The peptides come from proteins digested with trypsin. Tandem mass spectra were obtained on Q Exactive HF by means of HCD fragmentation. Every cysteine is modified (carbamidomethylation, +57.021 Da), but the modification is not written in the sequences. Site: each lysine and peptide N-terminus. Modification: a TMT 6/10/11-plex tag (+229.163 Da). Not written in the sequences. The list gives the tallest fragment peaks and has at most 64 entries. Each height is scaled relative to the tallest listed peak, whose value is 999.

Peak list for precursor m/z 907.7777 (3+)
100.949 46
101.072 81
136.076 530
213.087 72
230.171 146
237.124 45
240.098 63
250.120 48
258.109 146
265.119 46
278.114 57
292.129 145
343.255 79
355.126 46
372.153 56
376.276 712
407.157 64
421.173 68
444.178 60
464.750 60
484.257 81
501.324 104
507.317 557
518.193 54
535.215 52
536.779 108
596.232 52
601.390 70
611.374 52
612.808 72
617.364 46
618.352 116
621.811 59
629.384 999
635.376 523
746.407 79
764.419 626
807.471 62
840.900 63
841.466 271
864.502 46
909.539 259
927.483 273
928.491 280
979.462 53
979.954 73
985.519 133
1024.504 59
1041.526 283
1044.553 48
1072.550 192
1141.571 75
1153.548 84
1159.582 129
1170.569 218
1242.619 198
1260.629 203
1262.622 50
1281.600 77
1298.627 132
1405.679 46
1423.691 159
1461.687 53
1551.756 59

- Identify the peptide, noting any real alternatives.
  LGTQPDSGSSTYQENYEQMK (confident, 99%)

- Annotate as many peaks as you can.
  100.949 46 unknown
101.072 81 immonium Q
136.076 530 immonium Y
213.087 72 int PD
230.171 146 whole tag
237.124 45 int TY-CO
240.098 63 int QE-H2O
250.120 48 int NY-CO
258.109 146 int QE
265.119 46 int TY
278.114 57 int NY
292.129 145 int YQ
343.255 79 b1+
355.126 46 unknown
372.153 56 int QEN
376.276 712 y1+
407.157 64 int ENY
421.173 68 int YQE
444.178 60 unknown
464.750 60 unknown
484.257 81 unknown
501.324 104 b3+
507.317 557 y2+
518.193 54 unknown
535.215 52 int YQEN
536.779 108 unknown
596.232 52 unknown
601.390 70 a4+
611.374 52 b4-H2O+
612.808 72 unknown
617.364 46 y3-H2O+
618.352 116 y3-NH3+
621.811 59 unknown
629.384 999 b4+
635.376 523 y3+
746.407 79 y4-H2O+
764.419 626 y4+
807.471 62 unknown
840.900 63 unknown
841.466 271 b6+
864.502 46 unknown
909.539 259 unknown
927.483 273 y5+
928.491 280 b7+
979.462 53 unknown
979.954 73 unknown
985.519 133 b8+
1024.504 59 y6-NH3+
1041.526 283 y6+
1044.553 48 a9+
1072.550 192 b9+
1141.571 75 b10-H2O+
1153.548 84 y7-NH3+
1159.582 129 b10+
1170.569 218 y7+
1242.619 198 b11-H2O+
1260.629 203 b11+
1262.622 50 unknown
1281.600 77 y8-NH3+
1298.627 132 y8+
1405.679 46 b12-H2O+
1423.691 159 b12+
1461.687 53 y9+
1551.756 59 b13+

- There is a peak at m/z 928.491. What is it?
  mz=928.491; ion=b7+; description=the first 7 residues (LGTQPDS), charge 1+

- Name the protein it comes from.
  Methylcrotonoyl-CoA carboxylase beta chain, mitochondrial (Mccc2, Q5XIT9), residues 31 to 50.

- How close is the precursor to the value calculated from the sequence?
  Calculated m/z: 907.7741; error: +3.9 ppm.

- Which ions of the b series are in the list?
  b1, b3, b4, b6, b7, b8, b9, b10, b11, b12 and b13.